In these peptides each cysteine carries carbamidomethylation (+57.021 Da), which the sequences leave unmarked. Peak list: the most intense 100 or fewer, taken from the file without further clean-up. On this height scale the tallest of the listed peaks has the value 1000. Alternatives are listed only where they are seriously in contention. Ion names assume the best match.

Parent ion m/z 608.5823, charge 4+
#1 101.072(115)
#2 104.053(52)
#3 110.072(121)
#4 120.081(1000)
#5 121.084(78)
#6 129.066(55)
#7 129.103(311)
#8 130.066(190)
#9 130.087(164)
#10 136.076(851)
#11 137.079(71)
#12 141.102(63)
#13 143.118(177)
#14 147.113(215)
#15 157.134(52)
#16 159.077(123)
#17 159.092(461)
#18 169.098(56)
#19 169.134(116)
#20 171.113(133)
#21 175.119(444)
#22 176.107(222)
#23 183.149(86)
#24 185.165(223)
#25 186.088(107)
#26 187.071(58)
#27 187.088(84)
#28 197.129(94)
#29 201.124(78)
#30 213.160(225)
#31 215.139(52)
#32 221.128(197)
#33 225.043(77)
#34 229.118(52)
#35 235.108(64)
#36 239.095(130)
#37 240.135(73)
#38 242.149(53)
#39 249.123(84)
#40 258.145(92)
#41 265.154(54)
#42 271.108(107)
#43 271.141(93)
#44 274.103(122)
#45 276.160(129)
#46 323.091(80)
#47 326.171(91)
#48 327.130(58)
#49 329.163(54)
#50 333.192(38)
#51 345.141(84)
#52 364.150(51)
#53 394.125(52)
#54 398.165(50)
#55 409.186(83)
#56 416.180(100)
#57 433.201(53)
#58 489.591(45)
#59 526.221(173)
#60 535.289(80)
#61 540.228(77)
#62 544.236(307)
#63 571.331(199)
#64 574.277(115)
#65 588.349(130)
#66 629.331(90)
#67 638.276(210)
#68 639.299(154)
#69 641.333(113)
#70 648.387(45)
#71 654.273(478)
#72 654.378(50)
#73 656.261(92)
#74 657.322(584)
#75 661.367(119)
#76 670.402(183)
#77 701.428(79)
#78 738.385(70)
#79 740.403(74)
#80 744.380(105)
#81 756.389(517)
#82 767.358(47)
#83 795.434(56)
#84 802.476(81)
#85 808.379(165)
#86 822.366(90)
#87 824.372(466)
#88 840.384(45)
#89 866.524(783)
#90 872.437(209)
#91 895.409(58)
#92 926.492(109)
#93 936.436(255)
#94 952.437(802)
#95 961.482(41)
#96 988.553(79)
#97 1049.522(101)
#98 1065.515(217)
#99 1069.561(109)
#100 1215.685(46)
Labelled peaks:
mz,ion
175.119,y1
641.333,y5
740.403,y6
1069.561,y9
489.591,y13^3
535.289,b5
648.387,b6
795.434,b7
110.072,Imm-H
120.081,Imm-F
121.084,Imm-F iso1
Candidates: {"VNALHLFLGPSNVTDIVHVETR": 0.85}
Modifications: none | Chemical formula: C109H175N31O32 | Calculated monoisotopic mass: 2430.3019 Da | Mass error: -0.8 ppm | Bonds covered: 8 of 21 | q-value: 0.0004 | Precursor neutral mass: 2430.300 Da

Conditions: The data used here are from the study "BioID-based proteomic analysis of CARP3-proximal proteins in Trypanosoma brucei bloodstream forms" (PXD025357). Derived from Trypanosoma brucei. The sample: material: cells; time: bloodstream form. Proteolytic enzyme: trypsin. Spectrometer: Q Exactive. Peaks come from MaxQuant's processed lists, in which most multiply charged fragments are given as 1+.